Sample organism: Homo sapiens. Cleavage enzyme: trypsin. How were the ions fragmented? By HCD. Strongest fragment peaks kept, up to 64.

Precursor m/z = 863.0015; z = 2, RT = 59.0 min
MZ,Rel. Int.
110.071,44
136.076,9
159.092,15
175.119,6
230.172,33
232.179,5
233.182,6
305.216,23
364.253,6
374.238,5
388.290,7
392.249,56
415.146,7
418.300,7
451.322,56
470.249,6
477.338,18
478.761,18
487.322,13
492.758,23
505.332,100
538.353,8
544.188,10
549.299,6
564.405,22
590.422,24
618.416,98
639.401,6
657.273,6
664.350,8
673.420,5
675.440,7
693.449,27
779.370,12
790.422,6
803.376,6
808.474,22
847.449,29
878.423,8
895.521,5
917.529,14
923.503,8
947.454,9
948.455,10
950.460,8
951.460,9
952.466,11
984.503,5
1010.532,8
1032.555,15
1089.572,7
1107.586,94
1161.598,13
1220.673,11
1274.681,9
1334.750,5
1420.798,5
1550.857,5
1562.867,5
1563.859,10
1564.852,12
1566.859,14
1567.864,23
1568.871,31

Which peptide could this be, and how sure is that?
(tmtpro)-SLLPSDDELK(tmtpro) (99%)

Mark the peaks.
305.216 cleaved tag | 364.253 a1+ | 392.249 b1+ | 415.146 PSDD internal | 451.322 y1+ | 477.338 a2+ | 487.322 b2-H2O+ | 505.332 b2+ | 544.188 PSDDE internal | 564.405 y2+ | 590.422 a3+ | 618.416 b3+ | 657.273 PSDDEL internal | 675.440 y3-H2O+ | 693.449 y3+ | 808.474 y4+ | 917.529 b6+ | 923.503 y5+ | 1010.532 y6+ | 1032.555 b7+ | 1089.572 y7-H2O+ | 1107.586 y7+ | 1161.598 b8+ | 1220.673 y8+ | 1274.681 b9+

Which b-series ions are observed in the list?
b1, b2, b3, b6, b7, b8 and b9.

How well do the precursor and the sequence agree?
Computed m/z 862.9999, giving +1.8 ppm error.

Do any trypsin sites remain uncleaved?
There are none.

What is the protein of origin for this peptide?
Peptide-N(4)-(N-acetyl-beta-glucosaminyl)asparagine amidase (NGLY1, Q96IV0), residues 263 to 272.